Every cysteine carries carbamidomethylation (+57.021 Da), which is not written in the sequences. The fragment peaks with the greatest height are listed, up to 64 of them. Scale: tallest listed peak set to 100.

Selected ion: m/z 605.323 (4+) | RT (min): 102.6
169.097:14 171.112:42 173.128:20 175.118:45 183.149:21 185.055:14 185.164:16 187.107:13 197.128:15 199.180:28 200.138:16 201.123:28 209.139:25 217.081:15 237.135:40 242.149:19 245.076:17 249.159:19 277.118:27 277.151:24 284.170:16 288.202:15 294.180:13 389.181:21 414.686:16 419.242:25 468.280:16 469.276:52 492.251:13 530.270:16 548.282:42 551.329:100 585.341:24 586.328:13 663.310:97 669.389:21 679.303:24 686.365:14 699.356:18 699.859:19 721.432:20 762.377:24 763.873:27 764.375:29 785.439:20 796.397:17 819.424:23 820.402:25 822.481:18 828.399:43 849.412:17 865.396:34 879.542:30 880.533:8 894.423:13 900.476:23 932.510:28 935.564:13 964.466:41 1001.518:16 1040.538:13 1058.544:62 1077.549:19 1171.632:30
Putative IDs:
1. GLAMQHPATQVLIGTDSITSLHK: 90%
Modified residues: none; Chemical formula: C105H176N30O33S; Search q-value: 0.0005; Protein: E3 ubiquitin-protein ligase UBR4 (Ubr4, A2AN08); Residues: 4725-4747; Neutral mass: 2417.263 Da; Order taken from the database: G1-L2, M4-L12, S17-I18, T19-L21, H22-K23
Fragment annotation: 1058.544 is y10 | 171.112 is b2 | 1171.632 is y11 | 585.341 is y5 | 900.476 is y8 | 785.439 is y7 | 242.149 is b3 | 1001.518 is y9 | 284.170 is y2 | 586.328 is y11^2 | 1040.538 is y10-18

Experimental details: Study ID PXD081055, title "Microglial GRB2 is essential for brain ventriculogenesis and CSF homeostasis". This one is from Mus musculus. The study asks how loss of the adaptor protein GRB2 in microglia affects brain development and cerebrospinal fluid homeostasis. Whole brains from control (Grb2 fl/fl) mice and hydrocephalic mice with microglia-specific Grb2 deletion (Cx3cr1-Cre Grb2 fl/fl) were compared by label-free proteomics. Conditions of this sample: material: whole brain; genotype: microglia-specific Grb2 knockout (Cx3cr1-Cre Grb2 fl/fl); health: hydrocephalus. Proteolysis: trypsin. The fragmentation method was HCD, and the measurements were made on Q Exactive Plus.